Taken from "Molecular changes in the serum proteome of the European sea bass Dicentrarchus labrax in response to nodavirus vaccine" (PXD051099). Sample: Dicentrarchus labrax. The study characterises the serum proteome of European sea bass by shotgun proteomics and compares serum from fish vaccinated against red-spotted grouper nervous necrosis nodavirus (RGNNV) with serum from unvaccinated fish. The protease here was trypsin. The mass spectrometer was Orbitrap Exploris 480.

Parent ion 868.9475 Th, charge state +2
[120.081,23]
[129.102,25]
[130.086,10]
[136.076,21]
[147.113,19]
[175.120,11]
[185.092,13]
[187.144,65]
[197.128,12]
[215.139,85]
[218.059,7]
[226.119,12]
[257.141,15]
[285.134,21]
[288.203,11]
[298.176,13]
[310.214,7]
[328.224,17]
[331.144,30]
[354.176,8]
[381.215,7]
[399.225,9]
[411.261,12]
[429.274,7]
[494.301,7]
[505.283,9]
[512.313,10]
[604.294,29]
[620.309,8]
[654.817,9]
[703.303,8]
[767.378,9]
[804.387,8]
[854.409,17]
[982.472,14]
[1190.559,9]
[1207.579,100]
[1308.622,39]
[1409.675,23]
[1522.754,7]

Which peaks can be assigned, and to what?
120.081 imm(F)
129.102 y1-18
130.086 y1-17
147.113 y1
187.144 a2
197.128 b2-18
215.139 b2
226.119 int. PQ
310.214 b3-18
328.224 b3
354.176 int. PQQ
411.261 b4-18
429.274 b4
505.283 y4
512.313 b5-18
604.294 y10^2+
620.309 y5
654.817 y11^2+
703.303 int. PQQSFD
767.378 y6
854.409 y7
982.472 y8
1190.559 y10-17
1207.579 y10
1308.622 y11
1409.675 y12
1522.754 y13

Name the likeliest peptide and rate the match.
TLLTTPQQSFDMNLK (firm)

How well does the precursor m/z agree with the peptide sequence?
-0.6 ppm, based on a calculated m/z of 868.9480.

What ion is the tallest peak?
The identity of the m/z 1207.579 peak is y10: the last 10 residues (PQQSFDMNLK), charge 1+.